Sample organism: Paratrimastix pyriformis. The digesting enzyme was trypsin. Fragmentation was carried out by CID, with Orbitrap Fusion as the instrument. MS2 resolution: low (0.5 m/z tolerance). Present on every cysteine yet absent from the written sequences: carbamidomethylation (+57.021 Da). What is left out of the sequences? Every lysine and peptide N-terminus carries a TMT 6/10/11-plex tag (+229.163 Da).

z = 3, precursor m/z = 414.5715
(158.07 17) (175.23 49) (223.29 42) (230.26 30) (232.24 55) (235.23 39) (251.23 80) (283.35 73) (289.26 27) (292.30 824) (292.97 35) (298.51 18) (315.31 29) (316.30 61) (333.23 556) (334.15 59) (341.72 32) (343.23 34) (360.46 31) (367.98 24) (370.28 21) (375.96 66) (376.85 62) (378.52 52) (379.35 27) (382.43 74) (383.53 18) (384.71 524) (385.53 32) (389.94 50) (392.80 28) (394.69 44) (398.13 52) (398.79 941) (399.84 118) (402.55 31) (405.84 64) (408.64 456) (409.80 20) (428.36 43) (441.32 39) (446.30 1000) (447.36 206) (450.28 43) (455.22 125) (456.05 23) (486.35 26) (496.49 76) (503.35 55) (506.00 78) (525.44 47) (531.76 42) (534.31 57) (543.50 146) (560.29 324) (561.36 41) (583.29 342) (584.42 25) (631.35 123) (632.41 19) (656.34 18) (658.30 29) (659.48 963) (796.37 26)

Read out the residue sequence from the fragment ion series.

Charge 3+ and m/z 414.5715 put the neutral mass of the precursor at 1240.693 Da.

y fragments, read from the C-terminus, starting with one water and one proton (19.018):
y1 175.23: +156.21 = R
y2 232.24: +57.01 = G
y3 333.23: +100.99 = T
y4 446.30: +113.07 = L/I
y5 583.29: +136.99 = H
Spacing between the final y ion and MH+: 658.41 = a gap, left open

From a start of one proton (1.007), the b ions read from the N-terminal end:
b1 343.23: +342.22 = L/I with the terminal +229.16
b2 503.35: +160.12 = C(+57.02)
b3 560.29: +56.94 = G
b4 659.48: +99.19 = V
b5 796.37: +136.89 = H

matched_peptide = ICGVHLTGR; calculated_mass = 1240.691 Da. The mass differences alone cannot distinguish L from I.

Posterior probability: 0.99
Assigned peaks:
ion	m/z
y1	175.23
y2	232.24
y5^2	292.30
y3	333.23
y6^2	341.72
b1	343.23
y7^2	370.28
b5^2	398.79
precursor-18^3	408.64
y4	446.30
y4 13C	447.36
y8^2	450.28
b6^2	455.22
b2	503.35
b8^2	534.31
b3	560.29
b3 13C	561.36
y5	583.29
y5 13C	584.42
a4	631.35
b4	659.48
b5	796.37